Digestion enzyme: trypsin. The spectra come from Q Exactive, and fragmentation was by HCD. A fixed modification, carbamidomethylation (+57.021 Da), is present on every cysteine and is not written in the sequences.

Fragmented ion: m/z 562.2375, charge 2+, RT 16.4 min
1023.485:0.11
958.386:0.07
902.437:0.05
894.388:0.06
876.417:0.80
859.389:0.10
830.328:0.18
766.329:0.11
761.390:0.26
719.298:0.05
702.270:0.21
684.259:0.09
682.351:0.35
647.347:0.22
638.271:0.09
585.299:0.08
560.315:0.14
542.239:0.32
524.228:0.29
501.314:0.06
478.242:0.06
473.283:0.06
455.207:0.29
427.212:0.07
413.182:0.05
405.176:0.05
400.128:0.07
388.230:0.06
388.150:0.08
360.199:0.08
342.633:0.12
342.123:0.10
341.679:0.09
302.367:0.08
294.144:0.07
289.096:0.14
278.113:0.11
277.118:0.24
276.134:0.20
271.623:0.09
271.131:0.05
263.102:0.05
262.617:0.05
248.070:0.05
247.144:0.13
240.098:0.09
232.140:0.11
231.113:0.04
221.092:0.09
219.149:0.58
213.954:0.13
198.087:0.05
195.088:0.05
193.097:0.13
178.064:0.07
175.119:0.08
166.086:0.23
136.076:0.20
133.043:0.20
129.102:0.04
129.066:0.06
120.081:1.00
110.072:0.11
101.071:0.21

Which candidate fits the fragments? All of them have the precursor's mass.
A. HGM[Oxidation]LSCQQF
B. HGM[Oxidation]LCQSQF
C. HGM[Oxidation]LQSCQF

A, namely HGM[Oxidation]LSCQQF.

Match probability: 0.99
Peak identities: y1 166.09, y2 294.14, b2 195.09, b3 342.12, b4 455.21, b5 542.24, b5(2+) 271.62, b6 702.27, b7 830.33, b8 958.39, y2-18 276.13, y2-17 277.12, y3-17 405.18, b5-64 478.24, b5-18 524.23, b5-18(2+) 262.62, b6-64 638.27, b6-18 684.26, b6-18(2+) 342.63, b7-64 766.33, b8-64 894.39, a4 427.21, Imm-Q 101.07, Imm-H 110.07, Imm-F 120.08, Imm-C(cam) 133.04